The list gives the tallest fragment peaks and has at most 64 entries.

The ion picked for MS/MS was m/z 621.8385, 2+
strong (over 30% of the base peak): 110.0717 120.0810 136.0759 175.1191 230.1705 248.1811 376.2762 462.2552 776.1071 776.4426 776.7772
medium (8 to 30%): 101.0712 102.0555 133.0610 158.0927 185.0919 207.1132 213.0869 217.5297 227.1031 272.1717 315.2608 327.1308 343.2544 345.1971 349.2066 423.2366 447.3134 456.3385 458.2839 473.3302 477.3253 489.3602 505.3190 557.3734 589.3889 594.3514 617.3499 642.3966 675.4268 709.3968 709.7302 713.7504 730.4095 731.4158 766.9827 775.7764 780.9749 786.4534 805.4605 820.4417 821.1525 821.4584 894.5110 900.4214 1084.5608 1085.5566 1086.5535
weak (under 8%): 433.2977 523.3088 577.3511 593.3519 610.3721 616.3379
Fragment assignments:
- Q immonium, 101.07
- F immonium, 120.08
- y1-NH3+, 158.09
- y1+, 175.12
- whole tag, 230.17
- a1+, 315.26
- b1+, 343.25
- y3+, 423.24
- b3+, 577.35
- b5+, 820.44
- y7+, 900.42
Best match: (+229.16)-ISFQDFTR, fairly confident
Mods: a TMT 6/10/11-plex tag on the N-terminus; Formula: C54[13C]4H88N13[15N]O16; Explained intensity: 24%; Bonds covered: 4 of 7; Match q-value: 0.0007; Protein match: MCC regulator of WNT signaling pathway (Mcc, A0A0G2K6G7); Organism: Rattus norvegicus; Order taken from the database: S2-F3, Q4-D5, F6-T7

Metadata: The sample was obtained from Rattus norvegicus. Conditions of this sample: material: adenohypophysis; multiplexed conditions: negative control and GnRH (gonadorelin) treated. enzyme=trypsin. Setup: Q Exactive HF, HCD.